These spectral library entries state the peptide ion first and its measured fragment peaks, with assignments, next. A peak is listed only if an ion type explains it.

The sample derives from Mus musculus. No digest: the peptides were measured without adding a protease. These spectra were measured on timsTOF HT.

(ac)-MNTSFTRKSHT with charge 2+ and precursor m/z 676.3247
326.142 75 y3-H2O
344.158 76 y3
371.137 69 b3-H2O
389.145 120 b3
458.168 76 b4-H2O
482.263 65 y8++
532.779 121 y9++
589.795 225 y10++
590.300 268 y10++ 13C
607.792 104 b10-H2O++
616.798 999 b10++
667.317 294 precursor-H2O++
667.819 671 precursor-NH3++
729.404 204 y6
963.506 143 y8
990.484 72 b8-H2O
1064.542 65 y9
Match confidence: 0.99

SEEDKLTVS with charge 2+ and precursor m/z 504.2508
346.123 140 b3
419.251 153 y4
442.719 145 b8-H2O++
486.254 188 internal EDKL
495.245 190 precursor-H2O++
644.358 133 y6-H2O
702.330 365 b6
785.370 758 b7-H2O
791.415 681 y7
803.383 999 b7
902.437 140 b8
Match confidence: 0.99